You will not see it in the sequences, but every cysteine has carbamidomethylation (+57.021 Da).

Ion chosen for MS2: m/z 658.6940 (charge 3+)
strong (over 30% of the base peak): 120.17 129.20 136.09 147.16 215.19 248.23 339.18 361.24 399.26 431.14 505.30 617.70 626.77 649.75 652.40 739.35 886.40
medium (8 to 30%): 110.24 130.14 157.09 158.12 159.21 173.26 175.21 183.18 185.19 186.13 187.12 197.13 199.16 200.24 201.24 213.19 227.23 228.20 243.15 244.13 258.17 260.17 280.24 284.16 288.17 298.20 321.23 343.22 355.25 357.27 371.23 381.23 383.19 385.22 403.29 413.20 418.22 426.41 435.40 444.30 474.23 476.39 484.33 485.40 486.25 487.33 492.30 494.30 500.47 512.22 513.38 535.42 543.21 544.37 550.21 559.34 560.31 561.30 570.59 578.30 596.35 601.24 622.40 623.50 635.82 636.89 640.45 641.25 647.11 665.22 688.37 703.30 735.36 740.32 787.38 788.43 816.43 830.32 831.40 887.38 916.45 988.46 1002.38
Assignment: EGIVVDGAGKTITFRN[+0.9840]APK
Conf.: fairly high
Formula: C87H144N24O28
Error: +1.0 ppm
Cleavages seen: 5 of 18
Fragment assignments:
147.16,y1
617.70,y11(2+)
739.35,y14(2+)
187.12,b2
399.26,b4
129.20,y1-18
505.30,b11-18(2+)
120.17,imm. F

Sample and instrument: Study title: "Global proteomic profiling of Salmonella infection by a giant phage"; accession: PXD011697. The origin of the sample is Salmonella phage SPN3US. Sample conditions: material: cells; medium: M9CA medium with glucose. The protease used was trypsin. Recorded on Orbitrap Fusion Lumos. Low-resolution MS/MS; allow 0.5 m/z on fragment masses.